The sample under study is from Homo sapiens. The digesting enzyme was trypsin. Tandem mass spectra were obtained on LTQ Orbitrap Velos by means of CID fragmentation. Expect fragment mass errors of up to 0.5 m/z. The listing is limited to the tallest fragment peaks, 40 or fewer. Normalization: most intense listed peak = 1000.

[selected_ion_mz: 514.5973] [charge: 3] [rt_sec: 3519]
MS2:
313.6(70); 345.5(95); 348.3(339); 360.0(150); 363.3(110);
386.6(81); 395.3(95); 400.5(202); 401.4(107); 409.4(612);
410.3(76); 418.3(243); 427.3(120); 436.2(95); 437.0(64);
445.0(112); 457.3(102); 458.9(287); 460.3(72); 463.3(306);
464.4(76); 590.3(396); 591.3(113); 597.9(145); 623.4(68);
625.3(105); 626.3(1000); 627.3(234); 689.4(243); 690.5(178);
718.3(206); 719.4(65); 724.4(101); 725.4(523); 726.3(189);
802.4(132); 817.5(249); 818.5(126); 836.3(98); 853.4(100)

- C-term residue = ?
  R = arginine.

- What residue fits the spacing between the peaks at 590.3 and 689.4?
  The spacing of 99.1 matches valine (V), whose residue mass is 99.1.

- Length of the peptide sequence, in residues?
  Number of residues: 13.

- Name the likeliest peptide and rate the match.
  VPHNAAVQVYDYR(+10.01)
Match probability: 99%

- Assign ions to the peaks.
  {"348.3": "y2", "463.3": "y3", "626.3": "y4", "313.6": "y4++", "725.4": "y5", "363.3": "y5++", "853.4": "y6", "427.3": "y6++", "590.3": "b6", "689.4": "b7", "345.5": "b7++", "817.5": "b8", "409.4": "b8++", "458.9": "b9++", "597.9": "b11++", "418.3": "y6-H2O++", "464.4": "y3 isotope", "591.3": "b6 isotope", "627.3": "y4 isotope", "726.3": "y5 isotope", "818.5": "b8 isotope"}

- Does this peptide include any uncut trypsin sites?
  None.

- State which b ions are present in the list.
  b6, b7, b8, b9 and b11.